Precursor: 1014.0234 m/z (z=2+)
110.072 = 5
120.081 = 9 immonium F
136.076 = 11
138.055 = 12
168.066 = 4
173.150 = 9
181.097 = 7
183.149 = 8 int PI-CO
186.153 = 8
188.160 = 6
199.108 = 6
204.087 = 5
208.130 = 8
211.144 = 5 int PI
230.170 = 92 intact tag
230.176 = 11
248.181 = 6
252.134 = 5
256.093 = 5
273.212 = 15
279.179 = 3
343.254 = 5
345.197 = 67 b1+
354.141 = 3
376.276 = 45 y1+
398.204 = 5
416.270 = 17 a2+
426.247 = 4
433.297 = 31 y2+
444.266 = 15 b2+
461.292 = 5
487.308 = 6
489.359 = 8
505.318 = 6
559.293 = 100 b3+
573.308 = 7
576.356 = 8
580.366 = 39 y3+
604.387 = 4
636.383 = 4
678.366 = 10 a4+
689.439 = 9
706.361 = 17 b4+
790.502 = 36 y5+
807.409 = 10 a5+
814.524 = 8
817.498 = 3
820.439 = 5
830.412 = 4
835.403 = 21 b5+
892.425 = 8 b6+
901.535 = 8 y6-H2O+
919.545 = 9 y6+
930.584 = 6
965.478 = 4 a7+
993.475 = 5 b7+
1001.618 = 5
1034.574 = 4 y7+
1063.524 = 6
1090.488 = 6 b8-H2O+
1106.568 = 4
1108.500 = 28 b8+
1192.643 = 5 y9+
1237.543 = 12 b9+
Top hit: (tmt)-DVDFEGTDEPIFGK(tmt)
Certainty: 0.99
Elemental formula: C86[13C]8H141N17[15N]2O30
Calculated monoisotopic mass: 2026.0301 Da
Mass error: +1.1 ppm
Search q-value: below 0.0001
Species: Homo sapiens
Observed mass: 2026.032 Da
Order not shown by the fragments: P10-I11

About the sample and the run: The origin of the sample is Homo sapiens. Sample details: run type: fraction series; material: cells; fraction: 3. Proteins were subjected to digestion with trypsin. Instrument used: Q Exactive HF. Fragmentation used: HCD.